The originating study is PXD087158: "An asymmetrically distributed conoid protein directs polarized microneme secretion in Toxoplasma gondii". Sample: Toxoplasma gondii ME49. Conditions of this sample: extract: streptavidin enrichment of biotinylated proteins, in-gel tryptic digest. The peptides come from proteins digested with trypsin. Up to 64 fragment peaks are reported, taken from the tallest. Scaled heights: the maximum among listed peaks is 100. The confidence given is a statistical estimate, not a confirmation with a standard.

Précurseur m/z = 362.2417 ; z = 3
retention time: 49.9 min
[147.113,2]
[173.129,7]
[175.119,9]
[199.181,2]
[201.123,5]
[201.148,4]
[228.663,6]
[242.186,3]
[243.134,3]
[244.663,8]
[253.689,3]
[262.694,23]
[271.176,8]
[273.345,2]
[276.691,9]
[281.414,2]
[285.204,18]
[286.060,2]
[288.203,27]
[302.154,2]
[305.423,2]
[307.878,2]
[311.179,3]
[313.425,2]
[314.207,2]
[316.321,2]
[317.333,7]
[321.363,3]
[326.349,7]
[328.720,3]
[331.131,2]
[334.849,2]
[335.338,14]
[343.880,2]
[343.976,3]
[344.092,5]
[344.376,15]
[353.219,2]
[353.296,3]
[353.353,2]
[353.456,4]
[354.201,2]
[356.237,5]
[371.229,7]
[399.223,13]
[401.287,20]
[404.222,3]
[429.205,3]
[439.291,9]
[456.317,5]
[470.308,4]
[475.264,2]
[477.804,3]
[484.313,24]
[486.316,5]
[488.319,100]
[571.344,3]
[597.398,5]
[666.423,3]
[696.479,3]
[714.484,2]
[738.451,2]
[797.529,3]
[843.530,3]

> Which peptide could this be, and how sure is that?
IKELISLLR
Confidence: secure

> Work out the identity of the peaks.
{"173.129": "internal IS-CO", "175.119": "y(1)", "201.123": "internal IS", "201.148": "y(3)++", "242.186": "b(2)", "243.134": "internal EL", "244.663": "y(4)++", "271.176": "y(2)-NH3", "288.203": "y(2)", "314.207": "internal LIS", "353.219": "b(3)-H2O", "354.201": "b(3)-NH3", "356.237": "prec-H2O+++", "371.229": "b(3)", "401.287": "y(3)", "456.317": "a(4)", "470.308": "y(4)-H2O", "477.804": "y(8)-NH3++", "484.313": "b(4)", "486.316": "y(8)++", "488.319": "y(4)", "597.398": "b(5)", "666.423": "b(6)-H2O", "696.479": "y(6)-H2O", "714.484": "y(6)", "843.530": "y(7)"}

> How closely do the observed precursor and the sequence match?
Expected m/z 362.2411; deviation +1.6 ppm.

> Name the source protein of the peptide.
Tetratricopeptide repeat-containing protein (TGME49_268870, S8F0X8), residues 483 to 491.

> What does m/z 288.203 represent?
m/z 288.203 is identified as y(2), representing the last 2 residues (LR), charge 1+.

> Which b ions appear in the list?
b2, b3, b4 and b5.